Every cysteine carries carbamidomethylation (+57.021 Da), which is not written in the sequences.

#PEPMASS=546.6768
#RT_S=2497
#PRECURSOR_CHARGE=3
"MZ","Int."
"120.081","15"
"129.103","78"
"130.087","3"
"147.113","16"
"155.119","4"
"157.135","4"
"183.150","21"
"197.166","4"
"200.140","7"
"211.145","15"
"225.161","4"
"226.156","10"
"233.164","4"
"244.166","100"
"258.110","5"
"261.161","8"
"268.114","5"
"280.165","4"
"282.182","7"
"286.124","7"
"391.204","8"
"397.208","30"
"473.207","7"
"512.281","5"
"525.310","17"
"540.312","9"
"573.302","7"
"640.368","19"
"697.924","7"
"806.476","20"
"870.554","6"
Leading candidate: KLFLSPIAKPLADPK [90%]
Mods: none
Formula: C79H132N18O19
Calculated mass: 1636.9916 Da
Error: +10.3 ppm
Intensity explained: 81%
Backbone bonds with an ion: 4 of 14
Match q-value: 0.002
From protein: H/ACA ribonucleoprotein complex subunit 2 (nola2, Q54H53)
Protein's organism: Dictyostelium discoideum
Measured neutral mass: 1637.009 Da
Order not fixed by the main ion series: K1-A8, P10-D13
Peak identities: 120.081 imm F; 129.103 y1-H2O; 130.087 y1-NH3; 147.113 y1; 183.150 int. PI-CO; 200.140 int. AK; 211.145 int. PI; 225.161 b2-NH3; 226.156 y2-H2O; 233.164 int. LF-CO; 244.166 y2; 261.161 int. LF; 282.182 int. PIA; 397.208 int. PLAD; 525.310 y5-H2O; 640.368 y6; 697.924 b13++; 870.554 b8

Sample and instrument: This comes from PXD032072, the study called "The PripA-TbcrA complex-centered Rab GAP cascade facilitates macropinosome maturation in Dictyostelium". The origin of the sample is Dictyostelium discoideum. Digestion: trypsin. MS instrument: Q Exactive | fragmentation: HCD.